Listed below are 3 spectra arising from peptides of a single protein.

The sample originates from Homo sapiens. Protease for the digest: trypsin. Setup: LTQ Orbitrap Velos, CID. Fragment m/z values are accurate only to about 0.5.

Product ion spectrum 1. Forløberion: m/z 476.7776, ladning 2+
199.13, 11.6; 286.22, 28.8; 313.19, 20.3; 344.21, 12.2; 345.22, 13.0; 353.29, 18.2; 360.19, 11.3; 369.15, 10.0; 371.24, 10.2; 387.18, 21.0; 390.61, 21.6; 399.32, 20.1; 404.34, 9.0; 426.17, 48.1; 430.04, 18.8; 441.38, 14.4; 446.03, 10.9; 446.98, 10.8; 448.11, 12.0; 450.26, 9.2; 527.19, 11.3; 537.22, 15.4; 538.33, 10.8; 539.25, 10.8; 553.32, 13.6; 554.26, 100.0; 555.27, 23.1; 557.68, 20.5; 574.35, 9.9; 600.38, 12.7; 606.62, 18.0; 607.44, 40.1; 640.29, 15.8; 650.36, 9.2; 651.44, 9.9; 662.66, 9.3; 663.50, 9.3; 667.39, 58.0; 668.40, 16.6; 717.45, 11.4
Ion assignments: y2 +QR[Label:13C(6)15N(4)] 313.19 | y3 +L 426.17 | y4 +Q 554.26 | y5 +I 667.39 | b3 +GDI 286.22 | b4 +I 399.32 | b5 +Q 527.19 | b6 +L 640.29 | y4 iso1 555.27 | y5 iso1 668.40
Putative peptide: GDIIQLQR[Label:13C(6)15N(4)] (confident)

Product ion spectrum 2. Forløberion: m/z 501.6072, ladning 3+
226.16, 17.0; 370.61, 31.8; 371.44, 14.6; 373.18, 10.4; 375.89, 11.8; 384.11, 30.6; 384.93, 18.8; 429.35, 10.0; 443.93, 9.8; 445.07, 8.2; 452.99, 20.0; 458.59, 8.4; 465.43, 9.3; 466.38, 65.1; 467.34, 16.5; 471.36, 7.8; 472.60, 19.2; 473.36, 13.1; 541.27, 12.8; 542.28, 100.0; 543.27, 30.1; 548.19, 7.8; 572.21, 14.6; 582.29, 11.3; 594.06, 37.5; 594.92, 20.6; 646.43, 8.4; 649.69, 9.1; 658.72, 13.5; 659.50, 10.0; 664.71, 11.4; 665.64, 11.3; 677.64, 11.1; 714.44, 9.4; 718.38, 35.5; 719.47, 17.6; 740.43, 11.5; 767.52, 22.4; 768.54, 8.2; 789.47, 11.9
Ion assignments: y4 542.28 | y6 +PQ 767.52 | y6^2 384.11 | y7^2 +H 452.99 | y10^2 +EFK[Label:13C(6)15N(2)] 658.72 | b4-17 582.29 | b5-18 718.38 | y4 iso1 543.27 | b5-18 iso1 719.47 | y6 iso1 768.54
Putative peptide: WEFK[Label:13C(6)15N(2)]HPQPFLR[Label:13C(6)15N(4)] (confident)

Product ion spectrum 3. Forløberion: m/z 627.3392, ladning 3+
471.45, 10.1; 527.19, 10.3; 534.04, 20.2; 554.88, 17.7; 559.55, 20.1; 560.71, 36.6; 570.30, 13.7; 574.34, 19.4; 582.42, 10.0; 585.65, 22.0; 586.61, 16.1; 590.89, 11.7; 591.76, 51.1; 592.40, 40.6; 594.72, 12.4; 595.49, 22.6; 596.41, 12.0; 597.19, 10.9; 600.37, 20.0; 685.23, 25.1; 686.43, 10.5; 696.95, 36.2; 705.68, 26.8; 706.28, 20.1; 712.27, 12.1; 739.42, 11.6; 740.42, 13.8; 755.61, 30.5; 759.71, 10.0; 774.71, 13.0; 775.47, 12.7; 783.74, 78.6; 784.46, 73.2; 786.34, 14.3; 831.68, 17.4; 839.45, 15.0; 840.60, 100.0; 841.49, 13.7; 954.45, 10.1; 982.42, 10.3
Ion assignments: y5 527.19 | y8 +SAT 786.34 | y10 +PV 982.42 | y14^2 755.61 | y15^2 +G 783.74 | y16^2 +I 840.60 | y16^3 560.71 | b11^2 591.76 | b14-18^2 or y13-18^2 696.95 | b14^2 or y13^2 706.28
Putative peptide: SLIGVEYK[Label:13C(6)15N(2)]PVSATGAEDK[Label:13C(6)15N(2)] (confident)

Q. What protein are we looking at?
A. Bifunctional glutamate/proline--tRNA ligase (EPRS1, P07814).